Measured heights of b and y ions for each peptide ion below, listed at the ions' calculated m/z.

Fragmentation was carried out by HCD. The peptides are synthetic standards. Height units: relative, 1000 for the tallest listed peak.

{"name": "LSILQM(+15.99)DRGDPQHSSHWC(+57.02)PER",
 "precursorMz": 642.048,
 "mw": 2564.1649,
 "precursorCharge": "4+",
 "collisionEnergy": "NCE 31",
 "peaks": [[175.119, 344, "y1"], [201.123, 448, "b2"], [314.207, 69, "b3"], [401.214, 157, "y3"], [442.695, 54, "y6++"], [474.211, 61, "y11+++"], [529.727, 98, "y8++"], [561.245, 167, "y4"], [583.594, 50, "y14+++"], [598.257, 258, "y9++"], [710.812, 1000, "y11++"], [713.634, 273, "y17+++"], [722.327, 47, "b18+++"], [747.324, 281, "y5"], [751.329, 580, "y18+++"], [754.370, 87, "b13++"], [789.024, 337, "y19+++"], [797.692, 56, "b20+++"], [818.034, 489, "y20+++"], [884.383, 149, "y6"], [971.415, 154, "y7"], [1058.447, 209, "y8"], [1195.506, 89, "y9"]]}

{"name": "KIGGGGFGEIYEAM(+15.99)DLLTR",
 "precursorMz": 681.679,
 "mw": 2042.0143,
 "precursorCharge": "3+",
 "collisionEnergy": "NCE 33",
 "peaks": [[175.119, 215, "y1"], [242.186, 30, "b2"], [276.167, 333, "y2"], [382.702, 45, "y6++"], [389.251, 371, "y3"], [418.221, 57, "y7++"], [470.272, 20, "b6"], [502.335, 425, "y4"], [564.274, 25, "y9++"], [617.362, 639, "y5"], [674.362, 144, "b8"], [764.397, 342, "y6"], [803.405, 1000, "b9"], [835.434, 556, "y7"], [916.489, 707, "b10"], [964.477, 343, "y8"], [1079.552, 141, "b11"], [1127.540, 254, "y9"], [1208.595, 60, "b12"], [1279.632, 20, "b13"]]}

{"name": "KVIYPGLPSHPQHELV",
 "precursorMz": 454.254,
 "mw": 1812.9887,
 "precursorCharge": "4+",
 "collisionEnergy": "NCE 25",
 "peaks": [[118.086, 352, "y1"], [228.171, 11, "b2"], [231.170, 66, "y2"], [301.189, 23, "b5++"], [329.700, 27, "b6++"], [341.255, 141, "b3"], [348.514, 98, "y9+++"], [361.695, 33, "y6++"], [405.216, 62, "y11+++"], [430.225, 56, "y7++"], [437.567, 214, "y12+++"], [497.272, 37, "y4"], [504.318, 291, "b4"], [522.267, 1000, "y9++"], [528.616, 29, "b14+++"], [566.310, 160, "b15+++"], [578.809, 66, "y10++"], [607.320, 191, "y11++"], [655.846, 170, "y12++"], [658.392, 582, "b6"], [722.383, 122, "y6"], [771.476, 42, "b7"], [792.420, 17, "b14++"], [1043.527, 17, "y9"]]}

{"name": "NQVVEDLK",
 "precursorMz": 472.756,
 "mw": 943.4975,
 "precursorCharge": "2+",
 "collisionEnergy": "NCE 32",
 "peaks": [[147.113, 253, "y1"], [243.109, 622, "b2"], [260.197, 729, "y2"], [302.171, 23, "y5++"], [342.177, 198, "b3"], [351.705, 8, "y6++"], [375.224, 251, "y3"], [415.735, 7, "y7++"], [441.246, 18, "b4"], [504.266, 403, "y4"], [603.335, 1000, "y5"], [702.403, 755, "y6"], [830.462, 21, "y7"]]}

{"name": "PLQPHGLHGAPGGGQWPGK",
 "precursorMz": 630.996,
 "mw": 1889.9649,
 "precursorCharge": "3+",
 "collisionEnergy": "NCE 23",
 "peaks": [[147.113, 2, "y1"], [211.144, 13, "b2"], [301.187, 15, "y3"], [339.203, 32, "b3"], [440.743, 7, "b8++"], [442.225, 38, "y9++"], [469.254, 7, "b9++"], [504.772, 52, "b10++"], [553.299, 8, "b11++"], [574.783, 6, "y12++"], [631.325, 1000, "y13++"], [659.836, 3, "y14++"], [702.860, 2, "b15++"], [728.366, 8, "y15++"], [729.368, 5, "y7"], [776.892, 77, "y16++"], [795.900, 11, "b16++"], [840.921, 19, "y17++"], [844.426, 3, "b17++"], [883.442, 32, "y9"], [897.463, 3, "y18++"], [1008.537, 14, "b10"], [1011.501, 8, "y11"]]}

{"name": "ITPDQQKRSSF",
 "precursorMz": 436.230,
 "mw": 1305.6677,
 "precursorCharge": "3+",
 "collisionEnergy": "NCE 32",
 "peaks": [[166.086, 59, "y1"], [215.139, 152, "b2"], [253.118, 15, "y2"], [440.735, 91, "y7++"], [496.251, 89, "y4"], [498.249, 229, "y8++"], [546.775, 1000, "y9++"], [597.299, 197, "y10++"], [624.346, 119, "y5"], [752.405, 122, "y6"], [880.464, 133, "y7"], [995.490, 171, "y8"]]}